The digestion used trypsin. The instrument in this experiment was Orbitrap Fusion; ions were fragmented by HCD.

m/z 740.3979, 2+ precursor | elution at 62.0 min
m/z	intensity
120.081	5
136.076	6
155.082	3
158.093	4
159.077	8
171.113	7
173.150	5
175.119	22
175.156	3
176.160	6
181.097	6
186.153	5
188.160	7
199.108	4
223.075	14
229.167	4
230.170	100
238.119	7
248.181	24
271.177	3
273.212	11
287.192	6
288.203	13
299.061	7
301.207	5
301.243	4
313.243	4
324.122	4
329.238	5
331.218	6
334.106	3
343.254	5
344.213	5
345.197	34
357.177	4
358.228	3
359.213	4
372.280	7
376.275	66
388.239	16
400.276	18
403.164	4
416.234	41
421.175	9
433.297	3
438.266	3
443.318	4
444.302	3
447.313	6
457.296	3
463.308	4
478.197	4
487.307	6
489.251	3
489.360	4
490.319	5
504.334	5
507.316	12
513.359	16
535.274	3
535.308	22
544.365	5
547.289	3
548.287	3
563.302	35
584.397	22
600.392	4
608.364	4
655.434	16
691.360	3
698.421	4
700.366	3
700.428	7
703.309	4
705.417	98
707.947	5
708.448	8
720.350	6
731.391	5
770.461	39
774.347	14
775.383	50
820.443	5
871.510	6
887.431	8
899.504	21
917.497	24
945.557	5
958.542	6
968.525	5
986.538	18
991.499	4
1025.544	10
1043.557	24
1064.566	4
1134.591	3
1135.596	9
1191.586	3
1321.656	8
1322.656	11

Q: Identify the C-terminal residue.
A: Residue: lysine (K).

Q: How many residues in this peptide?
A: Number of residues: 9.

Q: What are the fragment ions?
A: 230.170: tag ion, 705.417: y4, 376.275: y1, 775.383: b5, 416.234: b2, 563.302: b3, 345.197: b1, 917.497: y6, 535.308: a3, 388.239: a2, 507.316: y2, 1135.596: y8, 120.081: Imm-F, 820.443: y5, 731.391: p-H2O 2+, 608.364: y3, 1064.566: y7

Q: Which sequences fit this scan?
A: (+229.16)-DAFPDPTMK(+229.16)
Estimated probability: 0.99
Lower-ranked matches: none in contention